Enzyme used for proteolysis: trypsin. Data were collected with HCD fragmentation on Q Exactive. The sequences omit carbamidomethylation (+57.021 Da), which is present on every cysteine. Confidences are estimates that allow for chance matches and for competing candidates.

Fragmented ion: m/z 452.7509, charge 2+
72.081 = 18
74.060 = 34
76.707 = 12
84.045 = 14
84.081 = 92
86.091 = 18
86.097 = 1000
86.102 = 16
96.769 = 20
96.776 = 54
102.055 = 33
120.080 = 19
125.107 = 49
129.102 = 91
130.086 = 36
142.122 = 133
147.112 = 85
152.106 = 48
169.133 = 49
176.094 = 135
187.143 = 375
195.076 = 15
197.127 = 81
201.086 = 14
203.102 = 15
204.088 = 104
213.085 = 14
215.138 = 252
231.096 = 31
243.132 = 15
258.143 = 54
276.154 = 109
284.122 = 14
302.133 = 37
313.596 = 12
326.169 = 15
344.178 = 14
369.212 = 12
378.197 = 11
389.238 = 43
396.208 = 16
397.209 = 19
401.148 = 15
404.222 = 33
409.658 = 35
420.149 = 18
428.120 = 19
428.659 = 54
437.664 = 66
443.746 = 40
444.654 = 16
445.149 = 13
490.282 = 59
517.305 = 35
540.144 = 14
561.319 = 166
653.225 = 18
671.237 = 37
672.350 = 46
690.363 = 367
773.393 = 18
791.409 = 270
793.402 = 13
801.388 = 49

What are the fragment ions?
Imm-T = 74.060, Imm-E-H2O = 84.045, Imm-K-NH3 = 84.081, Imm-L/I = 86.097, Imm-E = 102.055, y1-H2O+ = 129.102, y1-NH3+ = 130.086, y1+ = 147.112, a2+ = 187.143, b2-H2O+ = 197.127, internal EA = 201.086, internal TE-CO = 203.102, internal TE-H2O = 213.085, b2+ = 215.138, internal TE = 231.096, internal IE = 243.132, y2-H2O+ = 258.143, y2+ = 276.154, internal TEA-H2O = 284.122, internal TEA = 302.133, b3-H2O+ = 326.169, b3+ = 344.178, y3+ = 389.238, y7++ = 396.208, b4-H2O+ = 397.209, precursor-H2O++ = 443.746, y4+ = 490.282, y5+ = 561.319, y6-H2O+ = 672.350, y6+ = 690.363, y7-H2O+ = 773.393, y7+ = 791.409

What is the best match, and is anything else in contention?
LTEATIEK
ID confidence: 0.99